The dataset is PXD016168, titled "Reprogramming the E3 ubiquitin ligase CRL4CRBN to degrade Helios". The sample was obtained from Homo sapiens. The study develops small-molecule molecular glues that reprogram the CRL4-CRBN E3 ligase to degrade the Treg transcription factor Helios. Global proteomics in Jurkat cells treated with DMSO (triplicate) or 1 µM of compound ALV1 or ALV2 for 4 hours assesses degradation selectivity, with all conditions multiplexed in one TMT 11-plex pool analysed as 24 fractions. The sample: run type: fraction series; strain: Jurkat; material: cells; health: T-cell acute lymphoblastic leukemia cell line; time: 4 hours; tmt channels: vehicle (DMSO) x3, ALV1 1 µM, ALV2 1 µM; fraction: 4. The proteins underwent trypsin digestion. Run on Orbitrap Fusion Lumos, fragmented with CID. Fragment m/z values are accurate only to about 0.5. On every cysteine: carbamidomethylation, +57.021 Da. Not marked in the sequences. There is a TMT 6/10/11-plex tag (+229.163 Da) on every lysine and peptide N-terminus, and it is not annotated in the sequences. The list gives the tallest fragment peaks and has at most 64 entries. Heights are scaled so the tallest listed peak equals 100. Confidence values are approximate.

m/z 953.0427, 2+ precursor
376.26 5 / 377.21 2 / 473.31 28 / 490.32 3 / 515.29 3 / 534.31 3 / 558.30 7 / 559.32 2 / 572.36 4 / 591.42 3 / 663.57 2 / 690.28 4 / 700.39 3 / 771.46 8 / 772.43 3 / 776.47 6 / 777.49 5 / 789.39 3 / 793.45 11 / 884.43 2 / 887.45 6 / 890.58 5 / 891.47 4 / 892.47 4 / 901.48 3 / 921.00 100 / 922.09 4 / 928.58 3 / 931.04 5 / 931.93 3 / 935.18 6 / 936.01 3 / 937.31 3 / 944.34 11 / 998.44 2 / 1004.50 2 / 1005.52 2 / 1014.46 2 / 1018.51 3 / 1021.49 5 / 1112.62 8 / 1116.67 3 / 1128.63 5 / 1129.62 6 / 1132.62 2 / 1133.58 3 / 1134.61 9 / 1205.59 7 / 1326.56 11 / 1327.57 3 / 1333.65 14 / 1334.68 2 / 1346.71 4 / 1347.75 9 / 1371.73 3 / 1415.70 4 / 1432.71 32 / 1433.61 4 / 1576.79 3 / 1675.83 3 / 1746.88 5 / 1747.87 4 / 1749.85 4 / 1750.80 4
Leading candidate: FLTSDNNIAQVPK (very high)
Cleavages seen: 9 of 12
From protein: Protein NPAT (NPAT, Q14207)
Protein positions: 270-282
Taxon: Homo sapiens
Precursor neutral mass: 1904.071 Da
Order taken from the database: F1-L2, S4-D5
Explained peaks: 376.26: y1 | 473.31: y2 | 490.32: b2 | 572.36: y3 | 591.42: b3 | 700.39: y4 | 771.46: y5 | 772.43: y5 isotope | 793.45: b5 | 944.34: p-18^2+ | 1004.50: b7-17 | 1021.49: b7 | 1112.62: y8 | 1116.67: b8-18 | 1134.61: b8 | 1205.59: b9 | 1333.65: b10 | 1334.68: b10 isotope | 1432.71: b11 | 1433.61: b11 isotope